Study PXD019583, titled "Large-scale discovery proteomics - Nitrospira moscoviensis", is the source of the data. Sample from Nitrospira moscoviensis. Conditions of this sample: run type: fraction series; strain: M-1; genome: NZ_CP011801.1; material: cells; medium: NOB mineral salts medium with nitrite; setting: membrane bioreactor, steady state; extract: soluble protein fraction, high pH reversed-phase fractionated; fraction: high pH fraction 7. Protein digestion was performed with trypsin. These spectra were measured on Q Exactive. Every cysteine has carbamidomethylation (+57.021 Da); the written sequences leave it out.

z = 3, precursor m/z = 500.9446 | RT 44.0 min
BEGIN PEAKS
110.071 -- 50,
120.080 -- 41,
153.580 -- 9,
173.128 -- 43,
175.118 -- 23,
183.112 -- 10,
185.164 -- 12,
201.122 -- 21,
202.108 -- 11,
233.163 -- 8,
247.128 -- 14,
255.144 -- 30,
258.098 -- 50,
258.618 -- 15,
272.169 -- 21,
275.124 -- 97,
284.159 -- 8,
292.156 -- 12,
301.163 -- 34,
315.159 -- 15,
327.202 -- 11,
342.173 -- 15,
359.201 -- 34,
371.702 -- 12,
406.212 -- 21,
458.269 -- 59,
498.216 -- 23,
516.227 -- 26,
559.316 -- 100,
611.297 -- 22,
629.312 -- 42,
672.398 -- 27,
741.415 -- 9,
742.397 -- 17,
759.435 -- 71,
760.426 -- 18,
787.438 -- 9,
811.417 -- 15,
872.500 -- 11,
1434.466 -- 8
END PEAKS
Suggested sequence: HHPGSILSLTVSPR
Confidence: confident, 99%
Calculated mass: 1499.8209 Da; Cleavages seen: 10 of 13; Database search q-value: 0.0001; Protein: Putative 23S rRNA methyltransferase RlmB (NITMOv2_3165, A0A0K2GFD9); Residues: 46-59; Species: Nitrospira moscoviensis; Observed mass: 1499.812 Da; Order taken from the database: P3-S5
Fragment ions:
BEGIN PEAKS
110.071 -- 50 = imm H,
120.080 -- 41 = ?,
153.580 -- 9 = ?,
173.128 -- 43 = internal SI-CO,
175.118 -- 23 = y_1,
183.112 -- 10 = internal SI-H2O,
185.164 -- 12 = ?,
201.122 -- 21 = internal SI,
202.108 -- 11 = ?,
233.163 -- 8 = ?,
247.128 -- 14 = a_2,
255.144 -- 30 = y_2-NH3,
258.098 -- 50 = ?,
258.618 -- 15 = b_5++,
272.169 -- 21 = y_2,
275.124 -- 97 = b_2,
284.159 -- 8 = internal VSP,
292.156 -- 12 = ?,
301.163 -- 34 = ?,
315.159 -- 15 = b_6++,
327.202 -- 11 = ?,
342.173 -- 15 = y_3-NH3,
359.201 -- 34 = y_3,
371.702 -- 12 = b_7++,
406.212 -- 21 = b_8-H2O++,
458.269 -- 59 = y_4,
498.216 -- 23 = b_5-H2O,
516.227 -- 26 = b_5,
559.316 -- 100 = y_5,
611.297 -- 22 = b_6-H2O,
629.312 -- 42 = b_6,
672.398 -- 27 = y_6,
741.415 -- 9 = y_7-H2O,
742.397 -- 17 = b_7,
759.435 -- 71 = y_7,
760.426 -- 18 = ?,
787.438 -- 9 = ?,
811.417 -- 15 = b_8-H2O,
872.500 -- 11 = ?,
1434.466 -- 8 = ?
END PEAKS